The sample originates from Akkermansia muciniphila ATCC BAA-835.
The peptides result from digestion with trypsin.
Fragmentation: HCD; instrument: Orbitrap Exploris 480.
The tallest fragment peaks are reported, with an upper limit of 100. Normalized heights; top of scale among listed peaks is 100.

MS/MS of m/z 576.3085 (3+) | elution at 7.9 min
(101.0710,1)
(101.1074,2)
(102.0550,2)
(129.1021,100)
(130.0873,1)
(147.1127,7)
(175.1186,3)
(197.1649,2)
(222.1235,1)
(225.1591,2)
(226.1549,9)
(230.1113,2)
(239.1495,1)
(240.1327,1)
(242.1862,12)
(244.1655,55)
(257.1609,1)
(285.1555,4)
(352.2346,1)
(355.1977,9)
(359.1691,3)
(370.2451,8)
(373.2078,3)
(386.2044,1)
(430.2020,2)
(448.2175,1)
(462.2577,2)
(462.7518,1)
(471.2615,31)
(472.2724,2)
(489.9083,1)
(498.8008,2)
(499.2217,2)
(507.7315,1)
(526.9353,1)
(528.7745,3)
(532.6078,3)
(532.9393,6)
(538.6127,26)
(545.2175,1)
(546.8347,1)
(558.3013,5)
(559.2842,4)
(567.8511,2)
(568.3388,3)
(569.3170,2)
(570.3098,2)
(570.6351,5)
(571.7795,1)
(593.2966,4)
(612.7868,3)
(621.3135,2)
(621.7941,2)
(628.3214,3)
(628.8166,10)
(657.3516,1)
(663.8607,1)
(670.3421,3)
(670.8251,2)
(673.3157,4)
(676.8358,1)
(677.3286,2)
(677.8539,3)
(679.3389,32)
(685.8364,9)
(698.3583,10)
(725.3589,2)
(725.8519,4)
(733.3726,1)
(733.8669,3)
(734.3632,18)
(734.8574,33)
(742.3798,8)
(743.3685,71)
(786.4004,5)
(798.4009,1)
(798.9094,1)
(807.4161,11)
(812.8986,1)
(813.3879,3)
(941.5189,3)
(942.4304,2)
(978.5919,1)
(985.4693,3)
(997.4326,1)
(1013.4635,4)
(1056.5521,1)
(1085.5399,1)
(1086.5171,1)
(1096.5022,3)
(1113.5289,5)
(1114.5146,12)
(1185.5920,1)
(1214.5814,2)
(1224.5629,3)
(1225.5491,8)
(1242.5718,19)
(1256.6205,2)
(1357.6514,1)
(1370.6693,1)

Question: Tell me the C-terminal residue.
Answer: That is lysine (K).

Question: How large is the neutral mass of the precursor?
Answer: Subtract 1.00728 from the m/z and multiply the result by 3: 1725.904 Da.

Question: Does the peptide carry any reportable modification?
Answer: Negative.

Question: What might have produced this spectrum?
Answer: IKQTAEDQRNAVEPK
How sure: 0.99

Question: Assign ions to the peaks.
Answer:
immonium Q: 101.0710
immonium K: 101.1074
immonium E: 102.0550
y1-H2O: 129.1021
y1-NH3: 130.0873
y1: 147.1127
b2-NH3: 225.1591
y2-H2O: 226.1549
QT internal: 230.1113
b2: 242.1862
y2: 244.1655
KQ internal: 257.1609
NAV internal: 285.1555
b3-H2O: 352.2346
y3-H2O: 355.1977
b3: 370.2451
y3: 373.2078
y8-H2O++: 462.2577
y8-NH3++: 462.7518
y8++: 471.2615
y4: 472.2724
y9++: 528.7745
y14+++: 538.6127
precursor-H2O+++: 570.3098
precursor-NH3+++: 570.6351
y10++: 593.2966
b11++: 628.3214
y11++: 628.8166
y6: 657.3516
y12-NH3++: 670.8251
b12++: 677.8539
y12++: 679.3389
b13-H2O++: 733.3726
b13-NH3++: 733.8669
y13-H2O++: 734.3632
y13-NH3++: 734.8574
b13++: 742.3798
y13++: 743.3685
b7: 786.4004
y14-H2O++: 798.4009
y14-NH3++: 798.9094
y14++: 807.4161
y8: 941.5189
y9: 1056.5521
y10: 1185.5920
y11: 1256.6205